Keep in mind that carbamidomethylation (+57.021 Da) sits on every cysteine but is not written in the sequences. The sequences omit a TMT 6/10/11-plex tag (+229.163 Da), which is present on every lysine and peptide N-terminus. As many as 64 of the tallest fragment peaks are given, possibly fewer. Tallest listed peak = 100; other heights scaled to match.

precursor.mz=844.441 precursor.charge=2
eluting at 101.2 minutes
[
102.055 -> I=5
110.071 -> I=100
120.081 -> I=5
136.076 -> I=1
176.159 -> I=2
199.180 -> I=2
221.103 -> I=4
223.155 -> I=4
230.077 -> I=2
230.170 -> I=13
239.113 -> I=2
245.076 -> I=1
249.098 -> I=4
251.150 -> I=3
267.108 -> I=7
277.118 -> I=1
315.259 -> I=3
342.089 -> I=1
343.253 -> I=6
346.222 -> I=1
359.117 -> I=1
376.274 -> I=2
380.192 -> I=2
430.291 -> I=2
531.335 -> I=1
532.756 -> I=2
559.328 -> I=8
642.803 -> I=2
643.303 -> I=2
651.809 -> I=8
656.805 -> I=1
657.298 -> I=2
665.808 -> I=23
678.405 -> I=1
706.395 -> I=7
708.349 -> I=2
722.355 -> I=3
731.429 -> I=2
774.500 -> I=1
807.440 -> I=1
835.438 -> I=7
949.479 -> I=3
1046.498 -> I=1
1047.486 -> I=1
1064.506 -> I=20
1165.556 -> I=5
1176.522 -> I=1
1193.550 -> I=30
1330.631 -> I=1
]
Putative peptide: ISEFENDEHIIL
P(correct): 99%
Mods: only the fixed ones | Chemical formula: C73[13C]4H119N16[15N]O25 | Calculated monoisotopic mass: 1686.8668 Da | Share of listed intensity explained: 89% | Measured neutral mass: 1686.867 Da | Order not shown by the fragments: S2-E3
Interpreted peaks:
m/z 343.253: b(1)
m/z 559.328: b(3)
m/z 706.395: b(4)
m/z 835.438: b(5)
m/z 949.479: b(6)
m/z 1064.506: b(7)
m/z 1193.550: b(8)
m/z 665.808: b(9)^2
m/z 722.355: b(10)^2
m/z 1046.498: b(7)-18
m/z 1047.486: b(7)-17
m/z 1176.522: b(8)-17
m/z 656.805: b(9)-18^2
m/z 657.298: b(9)-17^2
m/z 315.259: a(1)
m/z 531.335: a(3)
m/z 678.405: a(4)
m/z 807.440: a(5)
m/z 1165.556: a(8)
m/z 223.155: int(HI-28)
m/z 230.077: int(ND)
m/z 239.113: int(EH-28)
m/z 245.076: int(DE)
m/z 249.098: int(EH-18)
m/z 251.150: int(HI)
m/z 267.108: int(EH)
m/z 277.118: int(EF)
m/z 359.117: int(END)
m/z 380.192: int(EHI)
m/z 102.055: imm(E)
m/z 110.071: imm(H)
m/z 120.081: imm(F)
m/z 230.170: whole tag

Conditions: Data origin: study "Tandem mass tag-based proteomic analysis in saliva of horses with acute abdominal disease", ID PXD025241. Sample origin: Equus caballus. The sample: material: saliva; mixed conditions: acute abdominal disease and healthy horses with pooled internal standard. Proteolysis was carried out with trypsin. MS/MS acquired on Q Exactive Plus.